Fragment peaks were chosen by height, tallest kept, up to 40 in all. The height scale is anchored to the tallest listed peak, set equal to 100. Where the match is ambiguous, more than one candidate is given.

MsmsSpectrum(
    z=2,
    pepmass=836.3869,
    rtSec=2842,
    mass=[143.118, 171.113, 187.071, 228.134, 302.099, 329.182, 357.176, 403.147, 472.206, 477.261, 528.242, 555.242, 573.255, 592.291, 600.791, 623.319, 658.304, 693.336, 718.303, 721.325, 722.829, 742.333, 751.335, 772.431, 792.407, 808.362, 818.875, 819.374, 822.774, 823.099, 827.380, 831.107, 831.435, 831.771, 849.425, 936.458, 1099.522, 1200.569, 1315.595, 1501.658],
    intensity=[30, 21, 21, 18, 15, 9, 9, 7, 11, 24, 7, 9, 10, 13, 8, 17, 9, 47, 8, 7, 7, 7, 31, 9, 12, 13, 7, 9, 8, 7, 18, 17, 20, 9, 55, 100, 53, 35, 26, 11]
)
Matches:
#1 GLGEDTYSGVTDCARK, probability 0.99
PTMs: none; Formula: C68H110N20O27S; Theoretical neutral mass: 1670.7570 Da; Precursor error: +1.3 ppm; Bonds covered: 11 of 15; Organism: Mus musculus; Precursor neutral mass: 1670.759 Da; Residues the ladder does not order: G1-L2, C13-K16
Interpreted peaks: y4 = 477.26 | y5 +D = 592.29 | y6 +T = 693.34 | y7 +V = 792.41 | y8 +G = 849.43 | y9 +S = 936.46 | y10 +Y = 1099.52 | y11 +T = 1200.57 | y11^2 = 600.79 | y12 +D = 1315.60 | y12^2 = 658.30 | y13^2 +E = 722.83 | y14 +G = 1501.66 | y14^2 = 751.34 | b2 +GL = 171.11 | b3 +G = 228.13 | b4 +E = 357.18 | b5 +D = 472.21 | b6 +T = 573.26 | y14-H2O^2 = 742.33 | b6-H2O = 555.24 | b7-H2O = 718.30 | a2 = 143.12 | a4 = 329.18 | p-H2O^2 = 827.38 | internal GE = 187.07 | internal GED = 302.10 | internal GEDT = 403.15

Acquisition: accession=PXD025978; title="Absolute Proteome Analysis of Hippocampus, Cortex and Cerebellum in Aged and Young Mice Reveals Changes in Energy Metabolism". The sample comes from Mus musculus. Experimental condition: strain: C57BL/10J; extract: SDS lysate, MED FASP LysC and trypsin digest. Proteolytic enzyme: trypsin. Acquisition: HCD on Q Exactive HF.